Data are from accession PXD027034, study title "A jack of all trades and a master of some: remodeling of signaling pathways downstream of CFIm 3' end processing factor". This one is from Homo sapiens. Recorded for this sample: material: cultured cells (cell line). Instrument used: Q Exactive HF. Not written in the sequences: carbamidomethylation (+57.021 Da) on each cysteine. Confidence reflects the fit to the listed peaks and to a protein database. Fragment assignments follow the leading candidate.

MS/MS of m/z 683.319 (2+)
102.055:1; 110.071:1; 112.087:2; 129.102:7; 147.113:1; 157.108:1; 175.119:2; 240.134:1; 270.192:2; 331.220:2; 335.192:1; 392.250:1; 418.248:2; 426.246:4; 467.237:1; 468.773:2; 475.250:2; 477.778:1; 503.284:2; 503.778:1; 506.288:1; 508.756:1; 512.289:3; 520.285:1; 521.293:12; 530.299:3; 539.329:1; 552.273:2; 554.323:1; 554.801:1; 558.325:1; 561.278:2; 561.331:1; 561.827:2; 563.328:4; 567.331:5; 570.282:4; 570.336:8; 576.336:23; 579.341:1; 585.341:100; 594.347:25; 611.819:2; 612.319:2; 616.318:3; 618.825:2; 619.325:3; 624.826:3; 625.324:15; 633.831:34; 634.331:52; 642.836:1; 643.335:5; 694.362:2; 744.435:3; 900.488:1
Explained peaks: {"p-98^2+": 634.331, "y1-18": 129.102, "b4-98": 426.246, "y7-98": 744.435, "b10-98^2+": 561.278, "imm(R-17)": 112.087, "y5-98": 475.250, "b2": 270.192, "b5-98": 539.329, "b8-98^2+": 467.237, "y1": 147.113, "y3": 335.192}
Leading candidate: RLSS[Phospho]LRAS[Phospho]TSK, 50%; alternatively RLS[Phospho]SLRAS[Phospho]TSK, 25%; alternatively RLSS[Phospho]LRASTS[Phospho]K, 15%; alternatively RLS[Phospho]SLRASTS[Phospho]K, 5%
Localization is not certain.
Source protein: Small ribosomal subunit protein eS6 (RPS6, P62753)
Protein positions: 233-243
Species: Homo sapiens
Observed mass: 1364.623 Da